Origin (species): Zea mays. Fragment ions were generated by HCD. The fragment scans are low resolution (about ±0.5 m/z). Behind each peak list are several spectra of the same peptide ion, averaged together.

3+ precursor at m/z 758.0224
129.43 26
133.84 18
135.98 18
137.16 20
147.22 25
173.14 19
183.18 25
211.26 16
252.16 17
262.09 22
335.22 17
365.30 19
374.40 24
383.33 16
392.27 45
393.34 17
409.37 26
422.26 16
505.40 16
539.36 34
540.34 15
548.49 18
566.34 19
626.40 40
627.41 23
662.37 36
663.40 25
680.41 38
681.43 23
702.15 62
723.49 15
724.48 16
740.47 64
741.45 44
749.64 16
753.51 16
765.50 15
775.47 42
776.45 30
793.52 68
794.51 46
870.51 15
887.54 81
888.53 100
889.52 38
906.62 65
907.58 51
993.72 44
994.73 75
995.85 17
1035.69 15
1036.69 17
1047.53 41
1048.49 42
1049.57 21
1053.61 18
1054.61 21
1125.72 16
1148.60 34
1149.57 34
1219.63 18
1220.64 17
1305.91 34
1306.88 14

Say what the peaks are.
147.22: y1 +K | 335.22: y3 +GM | 392.27: y4 +G | 539.36: y5 +F | 626.40: y6 +S | 740.47: y7 +N | 887.54: y8 +F | 1047.53: y9 +C(cam) | 1148.60: y10 +T | 1219.63: y11 +A | 566.34: b5 | 680.41: b6 +N | 793.52: b7 +I | 906.62: b8 +L | 1053.61: b9 +F | 723.49: y7-NH3 | 870.51: y8-NH3 | 662.37: b6-H2O | 775.47: b7-H2O | 888.53: b8-H2O | 1035.69: b9-H2O | 1036.69: b9-NH3 | 1054.61: b19-H2O++ | 765.50: a7 | 393.34: y4 isotope | 540.34: y5 isotope | 889.52: b8-H2O isotope

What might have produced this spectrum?
EEAVHNILFATC(cam)FNSFGGMK
Probability: 0.99

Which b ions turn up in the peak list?
b5, b6, b7, b8 and b9.